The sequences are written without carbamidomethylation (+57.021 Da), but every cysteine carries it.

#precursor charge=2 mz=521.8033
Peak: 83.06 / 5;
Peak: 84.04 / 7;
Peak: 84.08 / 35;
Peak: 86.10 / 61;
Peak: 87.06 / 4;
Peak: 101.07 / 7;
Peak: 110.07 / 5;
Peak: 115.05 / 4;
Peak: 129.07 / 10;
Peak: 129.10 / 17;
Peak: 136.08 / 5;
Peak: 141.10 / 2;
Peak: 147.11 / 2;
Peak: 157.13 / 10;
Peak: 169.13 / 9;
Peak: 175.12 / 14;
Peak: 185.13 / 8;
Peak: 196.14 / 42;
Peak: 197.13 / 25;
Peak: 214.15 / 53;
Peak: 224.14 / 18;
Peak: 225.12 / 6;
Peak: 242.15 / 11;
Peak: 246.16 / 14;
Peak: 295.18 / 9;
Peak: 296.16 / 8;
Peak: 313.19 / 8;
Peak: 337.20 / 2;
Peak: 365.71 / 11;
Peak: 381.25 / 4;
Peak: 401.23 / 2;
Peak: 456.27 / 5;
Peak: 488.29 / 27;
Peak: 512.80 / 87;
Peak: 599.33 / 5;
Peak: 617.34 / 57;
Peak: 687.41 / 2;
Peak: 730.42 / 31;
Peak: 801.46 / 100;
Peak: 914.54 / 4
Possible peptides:
  QIALEK(gg)AR 99%
PTMs: a diglycine remnant of ubiquitin on K6 | Formula: C44H79N15O14 | Theoretical neutral mass: 1041.5931 Da | Precursor mass error: -1.0 ppm | Explained intensity: 76% | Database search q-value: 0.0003 | Species: Mus musculus | Neutral mass: 1041.592 Da
Annotated peaks:
  175.12 y1
  246.16 y2
  488.29 y3
  617.34 y4
  730.42 y5
  365.71 y5++
  801.46 y6
  401.23 y6++
  914.54 y7
  242.15 b2
  313.19 b3
  599.33 y4-H2O
  224.14 b2-H2O
  225.12 b2-NH3
  295.18 b3-H2O
  296.16 b3-NH3
  101.07 a1
  214.15 a2
  512.80 parent-H2O++
  157.13 internal-IA-CO
  185.13 internal-IA
  84.04 imm. E-H2O
  86.10 imm. L/I

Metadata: The sample is from Mus musculus. Recorded for this sample: material: macrophages; treatment: lipopolysaccharide; extract: K-ε-GG ubiquitin remnant peptide enrichment. For digestion, trypsin was used. Setup: Q Exactive, HCD.